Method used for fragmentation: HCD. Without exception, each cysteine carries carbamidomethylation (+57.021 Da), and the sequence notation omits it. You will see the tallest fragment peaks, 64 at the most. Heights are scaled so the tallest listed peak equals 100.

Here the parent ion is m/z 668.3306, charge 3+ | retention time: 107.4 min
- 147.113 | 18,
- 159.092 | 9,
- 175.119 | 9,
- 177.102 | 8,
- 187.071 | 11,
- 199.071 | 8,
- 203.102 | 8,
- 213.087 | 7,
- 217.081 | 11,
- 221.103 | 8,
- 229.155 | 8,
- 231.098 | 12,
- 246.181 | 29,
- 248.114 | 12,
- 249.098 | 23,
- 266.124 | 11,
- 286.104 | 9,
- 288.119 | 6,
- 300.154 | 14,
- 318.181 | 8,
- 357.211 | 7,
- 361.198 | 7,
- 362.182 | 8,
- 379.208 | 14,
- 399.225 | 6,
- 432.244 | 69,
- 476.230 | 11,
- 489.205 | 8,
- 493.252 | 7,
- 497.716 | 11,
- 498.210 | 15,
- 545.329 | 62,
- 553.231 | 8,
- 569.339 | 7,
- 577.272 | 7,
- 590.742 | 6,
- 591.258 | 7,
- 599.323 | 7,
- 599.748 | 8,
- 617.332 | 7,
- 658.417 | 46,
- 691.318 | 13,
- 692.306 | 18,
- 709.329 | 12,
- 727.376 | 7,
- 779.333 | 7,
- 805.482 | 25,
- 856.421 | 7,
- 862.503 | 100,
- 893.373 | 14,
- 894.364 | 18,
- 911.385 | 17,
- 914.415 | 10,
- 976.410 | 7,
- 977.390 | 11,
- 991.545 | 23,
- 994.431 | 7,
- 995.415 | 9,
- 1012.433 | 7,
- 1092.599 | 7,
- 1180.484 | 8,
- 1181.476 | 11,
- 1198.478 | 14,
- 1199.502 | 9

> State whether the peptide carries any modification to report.
Nope.

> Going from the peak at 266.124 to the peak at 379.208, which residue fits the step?
The difference is 113.084, which corresponds to leucine or isoleucine (L/I), residue mass 113.084.

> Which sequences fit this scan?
{"QHLNTDSDTEGFLLGEVK": "99%"}

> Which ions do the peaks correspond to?
m/z 147.113: y1
m/z 246.181: y2
m/z 432.244: y4
m/z 545.329: y5
m/z 658.417: y6
m/z 805.482: y7
m/z 862.503: y8
m/z 991.545: y9
m/z 1092.599: y10
m/z 266.124: b2
m/z 379.208: b3
m/z 493.252: b4
m/z 709.329: b6
m/z 911.385: b8
m/z 1012.433: b9
m/z 599.748: b11^2
m/z 229.155: y2-NH3
m/z 357.211: y3-H2O
m/z 248.114: b2-H2O
m/z 249.098: b2-NH3
m/z 361.198: b3-H2O
m/z 362.182: b3-NH3
m/z 476.230: b4-NH3
m/z 577.272: b5-NH3
m/z 691.318: b6-H2O
m/z 692.306: b6-NH3
m/z 779.333: b7-NH3
m/z 893.373: b8-H2O
m/z 894.364: b8-NH3
m/z 994.431: b9-H2O
m/z 995.415: b9-NH3
m/z 497.716: b9-H2O^2
m/z 498.210: b9-NH3^2
m/z 1180.484: b11-H2O
m/z 1181.476: b11-NH3
m/z 590.742: b11-H2O^2
m/z 187.071: int EG
m/z 199.071: int TD-H2O
m/z 203.102: int TE-CO
m/z 213.087: int TE-H2O
m/z 217.081: int TD
m/z 231.098: int TE
m/z 288.119: int TEG
m/z 300.154: int LGE
m/z 318.181: int GFL
m/z 399.225: int LGEV

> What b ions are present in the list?
b2, b3, b4, b6, b8, b9 and b11.

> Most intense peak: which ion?
The identity of the m/z 862.503 peak is y8: the last 8 residues (GFLLGEVK), charge 1+.

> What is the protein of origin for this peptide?
BRCA1-A complex subunit Abraxas 1 (ABRAXAS1, Q6UWZ7), residues 21 to 38.